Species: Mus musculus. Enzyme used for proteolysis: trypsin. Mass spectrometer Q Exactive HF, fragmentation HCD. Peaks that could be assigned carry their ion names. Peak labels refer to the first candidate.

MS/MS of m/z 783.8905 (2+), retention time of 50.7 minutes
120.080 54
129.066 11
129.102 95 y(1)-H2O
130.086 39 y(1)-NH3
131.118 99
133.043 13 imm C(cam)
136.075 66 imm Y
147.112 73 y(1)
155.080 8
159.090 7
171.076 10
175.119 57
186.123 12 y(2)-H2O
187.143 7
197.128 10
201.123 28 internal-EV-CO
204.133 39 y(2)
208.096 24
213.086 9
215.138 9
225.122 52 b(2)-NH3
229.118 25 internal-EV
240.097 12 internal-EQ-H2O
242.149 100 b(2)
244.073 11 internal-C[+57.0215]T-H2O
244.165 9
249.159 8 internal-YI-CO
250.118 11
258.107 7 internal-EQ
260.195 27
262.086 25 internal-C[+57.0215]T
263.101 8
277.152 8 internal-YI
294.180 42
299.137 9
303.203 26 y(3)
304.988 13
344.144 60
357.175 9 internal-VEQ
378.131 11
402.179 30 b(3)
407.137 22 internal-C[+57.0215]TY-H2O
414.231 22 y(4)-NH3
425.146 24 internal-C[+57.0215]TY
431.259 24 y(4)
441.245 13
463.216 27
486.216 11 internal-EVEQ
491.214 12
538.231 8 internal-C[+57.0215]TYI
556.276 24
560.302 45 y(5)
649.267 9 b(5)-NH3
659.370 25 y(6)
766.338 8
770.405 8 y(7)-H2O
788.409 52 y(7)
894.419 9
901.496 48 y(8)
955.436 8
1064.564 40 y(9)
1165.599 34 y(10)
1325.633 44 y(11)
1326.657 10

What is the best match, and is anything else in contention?
LQC[+57.0215]TYIEVEQVGK (confidence 99%)

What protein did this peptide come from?
Secernin-2 (Scrn2, Q8VCA8), residues 57 to 69.

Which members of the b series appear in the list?
b2 and b3.

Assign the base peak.
m/z 242.149 is due to b(2), that is, the first 2 residues (LQ), charge 1+.

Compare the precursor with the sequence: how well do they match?
The calculated value is m/z 783.8952, and the resulting error is -6.1 ppm.